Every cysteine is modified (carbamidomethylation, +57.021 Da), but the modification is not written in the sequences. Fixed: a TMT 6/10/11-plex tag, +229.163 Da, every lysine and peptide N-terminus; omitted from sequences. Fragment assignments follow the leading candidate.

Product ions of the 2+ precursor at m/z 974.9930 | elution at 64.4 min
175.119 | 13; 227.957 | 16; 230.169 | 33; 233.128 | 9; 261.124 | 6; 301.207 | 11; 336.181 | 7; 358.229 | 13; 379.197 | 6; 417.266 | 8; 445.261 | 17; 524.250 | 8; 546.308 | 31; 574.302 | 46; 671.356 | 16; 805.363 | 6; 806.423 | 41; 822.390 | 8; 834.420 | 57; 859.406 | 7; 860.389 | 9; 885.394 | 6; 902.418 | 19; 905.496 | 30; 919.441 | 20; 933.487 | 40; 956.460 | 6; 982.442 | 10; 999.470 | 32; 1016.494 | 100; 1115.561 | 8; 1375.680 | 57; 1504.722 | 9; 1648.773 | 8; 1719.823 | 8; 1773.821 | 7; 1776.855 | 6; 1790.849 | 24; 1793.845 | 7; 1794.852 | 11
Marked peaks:
  175.119 y1+ +R
  822.390 y6+
  919.441 y7+ +P
  1016.494 y8+ +P
  1115.561 y9+ +V
  1375.680 y11+ +PY
  1504.722 y12+ +E
  1648.773 y14+ +GS
  301.207 b1+ +A
  358.229 b2+ +G
  445.261 b3+ +S
  574.302 b4+ +E
  671.356 b5+ +P
  834.420 b6+ +Y
  933.487 b7+ +V
  805.363 y6-NH3+
  902.418 y7-NH3+
  999.470 y8-NH3+
  417.266 a3+
  546.308 a4+
  806.423 a6+
  905.496 a7+
  233.128 internal PY-CO
  261.124 internal PY
  379.197 internal PPPS
  230.169 intact tag
Ranked matches:
- AGSEPYVPPPSYWNR (99%)
Formula: C88[13C]4H130N21[15N]O25
Calculated mass: 1947.9682 Da
Precursor error: +1.7 ppm
Share of listed intensity explained: 83%
Bonds covered: 10 of 14
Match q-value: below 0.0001
Measured neutral mass: 1947.971 Da
Residues whose order the peaks leave open: P10-N14

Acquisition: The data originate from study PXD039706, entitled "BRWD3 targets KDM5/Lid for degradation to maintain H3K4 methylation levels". Organism: Drosophila melanogaster. Sample conditions: material: embryos; time: 18-24 h after egg laying; extract: anti-HA immunoprecipitation; mixed conditions: BRWD3-HA IP and Oregon-R control IP, 3 replicates each. The proteins were cleaved with trypsin. Instrument: Orbitrap Fusion (fragmentation by HCD).